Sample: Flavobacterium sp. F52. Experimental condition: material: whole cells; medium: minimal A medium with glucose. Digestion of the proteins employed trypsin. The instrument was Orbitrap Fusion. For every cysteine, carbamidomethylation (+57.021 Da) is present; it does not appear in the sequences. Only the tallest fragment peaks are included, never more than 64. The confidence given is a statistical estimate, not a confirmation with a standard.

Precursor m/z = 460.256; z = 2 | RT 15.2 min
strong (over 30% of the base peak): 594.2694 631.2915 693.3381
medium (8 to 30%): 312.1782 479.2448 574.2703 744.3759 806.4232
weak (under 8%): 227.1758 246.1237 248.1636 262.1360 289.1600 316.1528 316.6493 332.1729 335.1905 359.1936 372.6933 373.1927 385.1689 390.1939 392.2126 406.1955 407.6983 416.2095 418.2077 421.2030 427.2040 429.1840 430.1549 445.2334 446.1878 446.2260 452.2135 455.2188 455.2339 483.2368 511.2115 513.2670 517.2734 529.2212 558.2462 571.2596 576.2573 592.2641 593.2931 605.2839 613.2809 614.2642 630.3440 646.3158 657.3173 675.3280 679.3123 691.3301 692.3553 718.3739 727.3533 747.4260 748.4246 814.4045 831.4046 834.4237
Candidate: LIVDSGSTK (0.99)
Mods: none | Formula: C39H70N10O15 | Monoisotopic mass: 918.5022 Da | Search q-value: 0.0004 | Source protein: BadF-type ATPase (BB050_03001, A0A1G5HCK7) | Protein positions: 3-11
What each peak is: 227.1758 b2, 248.1636 y2, 335.1905 y3, 392.2126 y4, 479.2448 y5, 576.2573 y6-H2O, 594.2694 y6, 675.3280 y7-H2O, 693.3381 y7, 806.4232 y8